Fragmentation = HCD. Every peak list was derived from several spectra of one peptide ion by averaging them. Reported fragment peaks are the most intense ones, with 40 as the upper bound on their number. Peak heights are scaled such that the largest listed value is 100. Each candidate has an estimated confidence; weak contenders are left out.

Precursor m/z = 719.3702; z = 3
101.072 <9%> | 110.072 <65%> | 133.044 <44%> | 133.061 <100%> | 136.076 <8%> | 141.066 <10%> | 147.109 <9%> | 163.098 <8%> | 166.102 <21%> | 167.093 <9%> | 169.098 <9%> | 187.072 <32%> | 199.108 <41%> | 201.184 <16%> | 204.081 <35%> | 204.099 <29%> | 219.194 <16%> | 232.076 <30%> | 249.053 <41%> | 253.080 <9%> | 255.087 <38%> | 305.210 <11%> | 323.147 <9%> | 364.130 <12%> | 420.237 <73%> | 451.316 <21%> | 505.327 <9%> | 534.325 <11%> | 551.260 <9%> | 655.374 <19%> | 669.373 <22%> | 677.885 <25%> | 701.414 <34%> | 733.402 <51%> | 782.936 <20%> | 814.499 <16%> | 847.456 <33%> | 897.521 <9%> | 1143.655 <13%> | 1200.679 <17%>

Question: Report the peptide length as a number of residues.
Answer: A total of 17 residues.

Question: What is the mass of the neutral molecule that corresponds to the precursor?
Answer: Using (m/z − 1.00728) × 3, the mass is 2155.089 Da.

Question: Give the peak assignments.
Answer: 101.072 is immonium Q, 110.072 is immonium H, 133.044 is immonium C(cam), 133.061 is y1, 169.098 is int. PA, 187.072 is y2-NH3, 204.081 is int. C(cam)A-CO, 204.099 is y2, 232.076 is int. C(cam)A, 305.210 is whole tag, 323.147 is int. GHQ, 364.130 is y3, 420.237 is b1, 505.327 is a2, 669.373 is b10++, 701.414 is b4, 733.402 is b11++, 782.936 is b12++, 814.499 is b5, 847.456 is b13++, 1143.655 is b8, 1200.679 is b9

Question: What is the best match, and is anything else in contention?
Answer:
* (itraq8)-DLPAITLDGHQVEVC(cam)AN	99%

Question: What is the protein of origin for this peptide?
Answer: Phosphoenolpyruvate-protein phosphotransferase (ptsI, P08839), residues 258 to 274.

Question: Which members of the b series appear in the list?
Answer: b1, b4, b5, b8, b9, b10, b11, b12 and b13.